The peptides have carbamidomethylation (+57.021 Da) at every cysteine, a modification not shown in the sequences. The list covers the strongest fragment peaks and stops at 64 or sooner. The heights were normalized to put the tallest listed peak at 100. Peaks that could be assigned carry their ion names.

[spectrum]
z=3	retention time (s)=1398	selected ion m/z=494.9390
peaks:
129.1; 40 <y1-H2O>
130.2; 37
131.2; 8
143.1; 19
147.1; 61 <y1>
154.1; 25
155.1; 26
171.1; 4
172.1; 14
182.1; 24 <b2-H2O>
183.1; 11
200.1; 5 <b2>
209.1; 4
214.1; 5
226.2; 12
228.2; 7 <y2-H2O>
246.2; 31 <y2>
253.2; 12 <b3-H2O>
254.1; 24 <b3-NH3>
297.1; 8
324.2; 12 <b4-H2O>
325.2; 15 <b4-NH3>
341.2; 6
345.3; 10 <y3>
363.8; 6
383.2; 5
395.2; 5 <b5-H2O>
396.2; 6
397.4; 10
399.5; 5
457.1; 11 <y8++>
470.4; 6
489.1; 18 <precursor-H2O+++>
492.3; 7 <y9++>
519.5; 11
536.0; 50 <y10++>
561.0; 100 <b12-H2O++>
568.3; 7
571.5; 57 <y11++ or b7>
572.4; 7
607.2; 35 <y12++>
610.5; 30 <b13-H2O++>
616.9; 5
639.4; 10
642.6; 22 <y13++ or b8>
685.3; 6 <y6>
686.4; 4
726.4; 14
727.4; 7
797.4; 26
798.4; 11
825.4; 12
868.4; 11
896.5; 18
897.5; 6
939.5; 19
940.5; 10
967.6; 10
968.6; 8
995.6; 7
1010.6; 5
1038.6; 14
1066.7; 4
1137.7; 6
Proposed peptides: {"QAAAASAARPQDVVK": 0.99}
PTMs: none
Chemical formula: C62H107N21O21
Precursor mass error: +0.1 ppm
Intensity explained: 56%
Bonds covered: 9 of 14
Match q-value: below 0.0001
Protein: Aminopeptidase N (MSMEI_4573, I7FI17)
Position in protein: 732-746
Taxon: Mycolicibacterium smegmatis

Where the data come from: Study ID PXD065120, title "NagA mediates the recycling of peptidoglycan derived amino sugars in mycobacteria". Source organism: Mycolicibacterium smegmatis. Recorded for this sample: material: whole cells; medium: Middlebrook 7H9; time: mid-exponential phase (OD600 0.8); genotype: wild type. The protein sample was treated with trypsin for digestion. Tandem mass spectra were obtained on Orbitrap Fusion. Fragments were measured at unit resolution, so match them within 0.5 m/z.